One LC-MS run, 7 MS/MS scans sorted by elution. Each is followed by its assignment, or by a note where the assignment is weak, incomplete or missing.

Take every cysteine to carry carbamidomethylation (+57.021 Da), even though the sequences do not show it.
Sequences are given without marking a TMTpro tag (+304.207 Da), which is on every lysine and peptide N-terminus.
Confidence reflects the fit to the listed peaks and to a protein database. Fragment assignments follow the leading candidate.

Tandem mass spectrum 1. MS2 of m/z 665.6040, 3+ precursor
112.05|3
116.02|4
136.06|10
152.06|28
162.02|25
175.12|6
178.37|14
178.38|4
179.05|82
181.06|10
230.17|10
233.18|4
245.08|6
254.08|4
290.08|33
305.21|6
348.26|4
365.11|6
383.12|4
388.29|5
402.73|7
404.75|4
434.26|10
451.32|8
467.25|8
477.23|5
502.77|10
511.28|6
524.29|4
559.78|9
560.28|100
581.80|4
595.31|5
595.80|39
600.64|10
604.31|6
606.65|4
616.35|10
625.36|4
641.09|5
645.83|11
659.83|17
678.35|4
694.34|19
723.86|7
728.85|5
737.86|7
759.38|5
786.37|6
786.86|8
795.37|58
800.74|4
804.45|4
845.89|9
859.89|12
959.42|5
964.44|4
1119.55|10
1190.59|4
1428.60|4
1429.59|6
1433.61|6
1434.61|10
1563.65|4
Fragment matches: y1 179.05, b1 434.26, b4 804.45, b4(2+) 402.73, b5(2+) 467.25, b6(2+) 502.77, b7 1119.55, b7(2+) 560.28, b8 1190.59, b8(2+) 595.80, b9(2+) 659.83, y2-H2O 290.08, b10-H3PO4(2+) 694.34, b11-H3PO4(2+) 737.86, b12-H3PO4(2+) 795.37, b13-H3PO4(2+) 859.89, int DE 245.08, whole tag 305.21
Putative peptide: EVRDEADAQS[+79.9663]SDEC
Estimated probability: 0.90
Competing matches: EVRDEADAQSS[+79.9663]DEC (confidence 0.05)

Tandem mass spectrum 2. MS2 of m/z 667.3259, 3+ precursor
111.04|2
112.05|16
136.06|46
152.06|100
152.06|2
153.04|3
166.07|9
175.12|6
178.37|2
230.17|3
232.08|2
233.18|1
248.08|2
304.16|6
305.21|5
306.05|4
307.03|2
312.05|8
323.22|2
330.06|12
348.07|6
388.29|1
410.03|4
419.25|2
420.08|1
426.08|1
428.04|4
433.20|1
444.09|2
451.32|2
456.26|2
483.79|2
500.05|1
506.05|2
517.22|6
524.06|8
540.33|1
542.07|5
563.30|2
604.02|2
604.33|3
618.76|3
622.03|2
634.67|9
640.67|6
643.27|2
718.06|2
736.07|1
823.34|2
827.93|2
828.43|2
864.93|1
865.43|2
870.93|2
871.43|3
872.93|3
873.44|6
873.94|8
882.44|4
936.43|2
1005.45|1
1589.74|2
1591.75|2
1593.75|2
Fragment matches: y1 175.12, y2 304.16, y3 433.20, y7 823.34, y8 936.43, y9-H3PO4 1005.45, b3-H3PO4(2+) 483.79, b4-H3PO4(2+) 540.33, prec-H3PO4(3+) 634.67, whole tag 305.21
Putative peptide: KCS[+79.9663]LSSSEEER
Estimated probability: 0.90

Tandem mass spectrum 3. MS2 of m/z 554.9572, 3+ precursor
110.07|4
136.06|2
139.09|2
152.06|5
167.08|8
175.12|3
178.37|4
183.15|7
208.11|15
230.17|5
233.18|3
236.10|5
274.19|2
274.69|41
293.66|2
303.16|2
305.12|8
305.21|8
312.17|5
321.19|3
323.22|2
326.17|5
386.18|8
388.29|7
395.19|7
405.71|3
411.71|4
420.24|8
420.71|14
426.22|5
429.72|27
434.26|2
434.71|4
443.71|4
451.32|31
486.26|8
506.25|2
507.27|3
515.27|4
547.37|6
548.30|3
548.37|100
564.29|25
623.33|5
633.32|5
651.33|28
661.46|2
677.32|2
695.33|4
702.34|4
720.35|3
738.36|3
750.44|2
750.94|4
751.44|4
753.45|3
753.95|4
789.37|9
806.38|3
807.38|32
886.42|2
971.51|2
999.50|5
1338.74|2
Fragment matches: y1 451.32, y2 548.37, y2(2+) 274.69, y3 661.46, b1 420.24, b2 507.27, b3 564.29, b4 651.33, b5 738.36, b4-H2O 633.32, b5-H2O 720.35, b6-H3PO4 807.38, a4 623.33, whole tag 305.21
Putative peptide: DSGSSS[+79.9663]PLPK
Estimated probability: 0.98

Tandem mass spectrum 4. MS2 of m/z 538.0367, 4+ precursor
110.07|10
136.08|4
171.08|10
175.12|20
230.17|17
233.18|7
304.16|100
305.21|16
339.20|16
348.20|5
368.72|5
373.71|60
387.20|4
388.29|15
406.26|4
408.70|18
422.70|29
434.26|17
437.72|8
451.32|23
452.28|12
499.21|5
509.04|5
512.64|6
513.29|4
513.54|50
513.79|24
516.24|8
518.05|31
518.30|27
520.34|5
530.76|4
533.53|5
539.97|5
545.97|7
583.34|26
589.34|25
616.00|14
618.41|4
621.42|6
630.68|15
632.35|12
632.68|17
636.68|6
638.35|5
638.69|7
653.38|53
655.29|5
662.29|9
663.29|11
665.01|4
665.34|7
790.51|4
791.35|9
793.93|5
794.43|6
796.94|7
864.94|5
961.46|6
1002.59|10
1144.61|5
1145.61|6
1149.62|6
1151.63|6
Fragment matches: y1 175.12, y2 304.16, y4 516.24, y8(2+) 653.38, b1 434.26, b3(2+) 339.20, b4(2+) 422.70, b10(3+) 616.00, y4-NH3 499.21, b4-H3PO4(2+) 373.71, a1 406.26, prec-H3PO4(4+) 513.54, prec-H2O(4+) 533.53, int PFLK 790.51, int PFLKPD 1002.59, whole tag 305.21, prec-H3PO4(4+) iso1 513.79
Putative peptide: ESRS[+79.9663]PFLKPDER
Estimated probability: 0.99

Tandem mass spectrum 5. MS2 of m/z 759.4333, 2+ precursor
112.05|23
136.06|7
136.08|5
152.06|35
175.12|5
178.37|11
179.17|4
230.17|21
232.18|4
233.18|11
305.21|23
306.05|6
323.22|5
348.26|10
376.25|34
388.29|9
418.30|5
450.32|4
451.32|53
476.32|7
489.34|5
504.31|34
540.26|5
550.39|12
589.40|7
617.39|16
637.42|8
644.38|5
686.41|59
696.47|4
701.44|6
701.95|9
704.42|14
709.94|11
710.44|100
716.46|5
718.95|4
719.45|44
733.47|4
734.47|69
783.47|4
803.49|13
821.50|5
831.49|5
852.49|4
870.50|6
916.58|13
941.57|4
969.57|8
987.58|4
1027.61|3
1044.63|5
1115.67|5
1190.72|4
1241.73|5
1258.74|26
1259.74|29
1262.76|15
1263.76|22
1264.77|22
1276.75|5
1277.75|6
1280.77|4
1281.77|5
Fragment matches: y1 451.32, y2 550.39, y3 637.42, y4 734.47, b1 376.25, b2 504.31, b3 617.39, y4-H2O 716.46, y5-H3PO4 803.49, y6-H3PO4 916.58, y7-H3PO4 1044.63, b4-H3PO4 686.41, b5-H3PO4 783.47, b6-H3PO4 870.50, b7-H3PO4 969.57, a1 348.26, a2 476.32, a3 589.40, prec-H3PO4(2+) 710.44, whole tag 305.21
Putative peptide: AQLS[+79.9663]PSVK
Estimated probability: 0.99

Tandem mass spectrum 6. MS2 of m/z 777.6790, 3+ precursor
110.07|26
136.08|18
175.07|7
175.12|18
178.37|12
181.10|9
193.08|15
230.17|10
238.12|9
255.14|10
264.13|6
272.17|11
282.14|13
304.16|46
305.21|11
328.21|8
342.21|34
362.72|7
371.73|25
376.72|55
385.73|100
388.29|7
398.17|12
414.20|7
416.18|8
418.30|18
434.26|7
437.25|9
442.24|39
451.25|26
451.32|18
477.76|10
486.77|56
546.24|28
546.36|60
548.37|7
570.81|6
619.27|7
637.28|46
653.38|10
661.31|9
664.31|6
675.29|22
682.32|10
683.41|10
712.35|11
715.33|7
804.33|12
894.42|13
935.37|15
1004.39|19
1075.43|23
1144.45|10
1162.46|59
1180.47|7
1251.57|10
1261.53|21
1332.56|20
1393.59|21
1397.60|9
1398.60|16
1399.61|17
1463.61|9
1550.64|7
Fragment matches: y1 175.12, y2 272.17, y5 546.24, y6 675.29, y7 804.33, y8 935.37, b1 418.30, b2 546.36, b3 683.41, b3(2+) 342.21, b4(2+) 385.73, b5(2+) 451.25, b6(2+) 486.77, y2-NH3 255.14, y9-H3PO4 1004.39, y10-H3PO4 1075.43, y11-H3PO4 1162.46, y12-H3PO4 1261.53, y13-H3PO4 1332.56, y14-H3PO4 1463.61, y15-H3PO4 1550.64, b4-H2O(2+) 376.72, b5-H2O(2+) 442.24, b6-H2O(2+) 477.76, b8-H2O(2+) 570.81, imm. H 110.07, whole tag 305.21
Putative peptide: LQHSMAVSAS[+79.9663]MEEGGCPR
Estimated probability: 0.95

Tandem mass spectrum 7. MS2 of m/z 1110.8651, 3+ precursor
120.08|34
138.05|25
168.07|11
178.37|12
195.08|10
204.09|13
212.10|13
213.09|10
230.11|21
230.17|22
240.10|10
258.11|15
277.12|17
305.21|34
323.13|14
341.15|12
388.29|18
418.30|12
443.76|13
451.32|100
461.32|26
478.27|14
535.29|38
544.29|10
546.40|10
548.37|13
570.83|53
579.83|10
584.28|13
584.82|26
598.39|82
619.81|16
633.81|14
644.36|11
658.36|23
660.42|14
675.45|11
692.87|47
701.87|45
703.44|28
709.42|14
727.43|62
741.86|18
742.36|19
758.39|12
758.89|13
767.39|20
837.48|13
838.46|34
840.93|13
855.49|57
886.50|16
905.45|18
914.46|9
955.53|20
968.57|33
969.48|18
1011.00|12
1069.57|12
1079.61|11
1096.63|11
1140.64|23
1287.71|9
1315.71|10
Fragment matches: y1 451.32, y2 598.39, y3 727.43, y4 855.49, y5 968.57, y6 1096.63, b1 461.32, b3 703.44, y3-H2O 709.42, y4-H2O 837.48, y4-NH3 838.46, y6-NH3 1079.61, b6-H3PO4 886.50, b6-H3PO4(2+) 443.76, b8-H3PO4(2+) 584.28, b9-H3PO4(2+) 633.81, a2 546.40, a3 675.45, int QT-H2O 212.10, int QT 230.11, int EQ-H2O 240.10, int EQ 258.11, int FE 277.12, imm. F 120.08, whole tag 305.21
Putative peptide: RIEGGS[+79.9663]S[+79.9663]NVFSMFEQTQIQEFK
Estimated probability: 0.65
Competing matches: RIEGGS[+79.9663]SNVFSMFEQT[+79.9663]QIQEFK (confidence 0.30); RIEGGS[+79.9663]SNVFS[+79.9663]MFEQTQIQEFK (confidence 0.05)

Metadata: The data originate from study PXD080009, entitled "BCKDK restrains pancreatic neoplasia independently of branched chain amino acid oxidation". The analysed material came from Mus musculus. The sample: material: pancreas tissue; extract: phosphopeptide enrichment (Fe-NTA). Protein cleavage by trypsin. Instrument = Orbitrap Fusion Lumos; fragmentation = HCD.